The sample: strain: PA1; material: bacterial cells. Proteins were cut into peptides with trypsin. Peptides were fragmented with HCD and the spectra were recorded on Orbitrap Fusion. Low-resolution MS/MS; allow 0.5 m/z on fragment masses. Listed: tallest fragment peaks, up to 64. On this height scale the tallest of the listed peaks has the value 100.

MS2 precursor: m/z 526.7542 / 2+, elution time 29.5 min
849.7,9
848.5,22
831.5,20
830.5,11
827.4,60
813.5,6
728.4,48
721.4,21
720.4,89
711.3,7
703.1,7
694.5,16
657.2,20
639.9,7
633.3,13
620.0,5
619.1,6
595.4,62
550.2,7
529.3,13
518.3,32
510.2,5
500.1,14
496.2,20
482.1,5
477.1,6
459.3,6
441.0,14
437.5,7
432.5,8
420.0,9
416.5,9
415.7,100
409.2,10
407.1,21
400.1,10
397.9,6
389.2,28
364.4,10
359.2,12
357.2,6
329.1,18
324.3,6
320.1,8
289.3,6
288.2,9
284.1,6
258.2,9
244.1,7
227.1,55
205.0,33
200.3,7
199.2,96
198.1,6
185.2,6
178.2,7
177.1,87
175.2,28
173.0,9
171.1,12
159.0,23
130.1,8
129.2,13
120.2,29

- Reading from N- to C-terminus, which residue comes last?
  It is arginine (R).

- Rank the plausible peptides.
  GFQSDETLR (almost certain, 99%)

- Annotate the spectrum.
  y1 = 175.2, y2 = 288.2, y3 = 389.2, y4 = 518.3, y5 = 633.3, y6 = 720.4, y7 = 848.5, b2 = 205.0, a2 = 177.1, immonium F = 120.2, y6 isotope = 721.4

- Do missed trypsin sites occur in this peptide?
  No site was missed.

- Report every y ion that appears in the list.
  y1, y2, y3, y4, y5, y6 and y7.

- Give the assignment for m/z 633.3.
  The peak at m/z 633.3 belongs to y5, i.e. the last 5 residues (DETLR), charge 1+.

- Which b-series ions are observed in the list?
  b2.